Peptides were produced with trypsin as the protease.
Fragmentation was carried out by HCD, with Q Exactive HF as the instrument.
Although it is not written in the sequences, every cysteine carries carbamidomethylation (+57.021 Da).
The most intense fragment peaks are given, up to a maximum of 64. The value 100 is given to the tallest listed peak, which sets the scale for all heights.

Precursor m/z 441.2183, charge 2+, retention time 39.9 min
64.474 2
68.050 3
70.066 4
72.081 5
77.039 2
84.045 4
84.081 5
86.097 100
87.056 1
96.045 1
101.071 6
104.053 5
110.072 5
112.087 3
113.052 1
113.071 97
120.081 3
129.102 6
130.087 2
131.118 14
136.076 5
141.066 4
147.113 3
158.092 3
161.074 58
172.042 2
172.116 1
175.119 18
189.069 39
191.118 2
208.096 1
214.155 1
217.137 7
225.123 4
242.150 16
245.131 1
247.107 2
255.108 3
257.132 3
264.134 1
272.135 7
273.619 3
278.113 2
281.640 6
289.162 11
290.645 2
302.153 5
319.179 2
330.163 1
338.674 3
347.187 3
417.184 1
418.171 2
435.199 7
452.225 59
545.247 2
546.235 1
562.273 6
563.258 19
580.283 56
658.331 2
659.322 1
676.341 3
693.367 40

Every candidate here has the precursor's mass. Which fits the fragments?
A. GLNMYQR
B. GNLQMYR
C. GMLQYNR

C, peptide GMLQYNR. b and y ions matched in the spectrum: 1 for A, 1 for B and 9 for C.

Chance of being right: 99%
Marked peaks:
| m/z | ion |
|---|---|
| 175.119 | y1 |
| 289.162 | y2 |
| 452.225 | y3 |
| 580.283 | y4 |
| 290.645 | y4²⁺ |
| 693.367 | y5 |
| 347.187 | y5²⁺ |
| 189.069 | b2 |
| 302.153 | b3 |
| 158.092 | y1-NH3 |
| 272.135 | y2-NH3 |
| 435.199 | y3-NH3 |
| 562.273 | y4-H2O |
| 563.258 | y4-NH3 |
| 676.341 | y5-NH3 |
| 338.674 | y5-NH3²⁺ |
| 161.074 | a2 |
| 214.155 | internal-LQ-CO |
| 217.137 | internal-ML-CO |
| 242.150 | internal-LQ |
| 245.131 | internal-ML |
| 278.113 | internal-YN |
| 84.045 | Q-NH3 immonium |
| 86.097 | L/I immonium |
| 87.056 | N immonium |
| 101.071 | Q immonium |
| 104.053 | M immonium |
| 112.087 | R-NH3 immonium |
| 136.076 | Y immonium |